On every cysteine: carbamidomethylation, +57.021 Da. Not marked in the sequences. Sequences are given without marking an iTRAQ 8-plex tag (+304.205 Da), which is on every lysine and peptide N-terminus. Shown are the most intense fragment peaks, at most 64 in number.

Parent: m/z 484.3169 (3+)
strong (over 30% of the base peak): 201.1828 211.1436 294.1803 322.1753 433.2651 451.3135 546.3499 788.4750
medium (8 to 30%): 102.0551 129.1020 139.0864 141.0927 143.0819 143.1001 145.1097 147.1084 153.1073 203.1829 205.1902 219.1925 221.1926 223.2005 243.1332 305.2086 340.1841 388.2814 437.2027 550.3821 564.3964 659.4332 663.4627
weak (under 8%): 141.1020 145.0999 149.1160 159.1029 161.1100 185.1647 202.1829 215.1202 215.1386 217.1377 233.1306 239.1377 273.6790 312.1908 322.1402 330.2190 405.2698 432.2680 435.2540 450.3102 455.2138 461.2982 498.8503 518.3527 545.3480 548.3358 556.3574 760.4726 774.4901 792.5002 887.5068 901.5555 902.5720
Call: QILEVLK (speculative, 35%); alternatively QIIEVLK (speculative, 30%); alternatively QLIEVLK (speculative, 30%)
These differ only by I and L, which have the same mass.
Measured neutral mass: 1449.929 Da
Ions assigned under the best match: 102.0551 (imm. E) | 305.2086 (tag ion) | 405.2698 (a1) | 433.2651 (b1) | 451.3135 (y1) | 518.3527 (a2) | 546.3499 (b2) | 564.3964 (y2) | 659.4332 (b3) | 663.4627 (y3) | 774.4901 (y4-H2O) | 788.4750 (b4) | 792.5002 (y4)

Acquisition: Protein digestion was performed with trypsin. Spectra were acquired on Q Exactive.